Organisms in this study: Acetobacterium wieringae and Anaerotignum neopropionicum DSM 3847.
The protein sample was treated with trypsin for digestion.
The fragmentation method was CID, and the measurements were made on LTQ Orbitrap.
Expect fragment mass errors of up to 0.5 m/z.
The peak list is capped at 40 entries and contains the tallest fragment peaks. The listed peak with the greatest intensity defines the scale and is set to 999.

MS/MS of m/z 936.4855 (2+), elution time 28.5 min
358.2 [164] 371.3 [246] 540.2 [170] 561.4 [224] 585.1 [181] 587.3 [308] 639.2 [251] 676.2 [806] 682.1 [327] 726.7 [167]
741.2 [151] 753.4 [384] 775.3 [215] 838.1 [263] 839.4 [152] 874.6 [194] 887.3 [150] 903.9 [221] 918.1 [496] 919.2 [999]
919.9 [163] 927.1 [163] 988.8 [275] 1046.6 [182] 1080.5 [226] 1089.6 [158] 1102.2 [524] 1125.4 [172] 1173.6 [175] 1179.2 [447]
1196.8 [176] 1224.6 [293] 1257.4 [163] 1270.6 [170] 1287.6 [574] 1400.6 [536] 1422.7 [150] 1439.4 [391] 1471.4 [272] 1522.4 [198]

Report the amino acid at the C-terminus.
K, that is, lysine.

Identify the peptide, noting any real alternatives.
1) GPFVAINANNVVDQTGQK (very high)

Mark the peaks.
mz,ion
561.4,y5
585.1,b6
587.3,y11^2+
676.2,y6
753.4,b8-NH3
775.3,y7
874.6,y8
1080.5,b11-NH3
1102.2,y10
1173.6,y11
1196.8,b12
1270.6,y12-NH3
1287.6,y12
1400.6,y13
1422.7,b14-NH3
1439.4,b14